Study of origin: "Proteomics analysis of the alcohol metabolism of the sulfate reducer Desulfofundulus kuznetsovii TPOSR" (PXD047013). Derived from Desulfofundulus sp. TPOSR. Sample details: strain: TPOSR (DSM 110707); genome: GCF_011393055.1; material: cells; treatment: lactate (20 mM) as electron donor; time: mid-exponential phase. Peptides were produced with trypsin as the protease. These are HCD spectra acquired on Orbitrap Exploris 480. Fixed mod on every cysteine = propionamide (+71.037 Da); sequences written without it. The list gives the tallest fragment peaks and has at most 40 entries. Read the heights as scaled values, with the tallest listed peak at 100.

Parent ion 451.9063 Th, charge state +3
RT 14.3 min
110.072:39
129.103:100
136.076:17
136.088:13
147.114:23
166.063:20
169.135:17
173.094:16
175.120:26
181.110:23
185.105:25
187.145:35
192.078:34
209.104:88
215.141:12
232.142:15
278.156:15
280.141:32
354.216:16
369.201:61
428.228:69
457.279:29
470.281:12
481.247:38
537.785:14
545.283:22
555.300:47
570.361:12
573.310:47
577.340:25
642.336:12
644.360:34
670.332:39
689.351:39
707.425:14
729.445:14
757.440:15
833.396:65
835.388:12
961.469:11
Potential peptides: {"AHALKYDSVHGR": 0.99}
Mods: none
Chemical formula: C59H92N20O17
Precursor error: +1.6 ppm
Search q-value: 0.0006
Source protein: Glyceraldehyde-3-phosphate dehydrogenase (SAMN02745219_00590, A0A1M6C463)
Order not fixed by the main ion series: S8-V9
Explained peaks:
- immonium H, 110.072
- immonium Y, 136.076
- y1+, 175.120
- a2+, 181.110
- y3++, 185.105
- b2+, 209.104
- y2+, 232.142
- y5++, 278.156
- b3+, 280.141
- y3+, 369.201
- y11+++, 428.228
- y8++, 481.247
- y9++, 537.785
- y5+, 555.300
- y10++, 573.310
- y6+, 670.332
- y7+, 833.396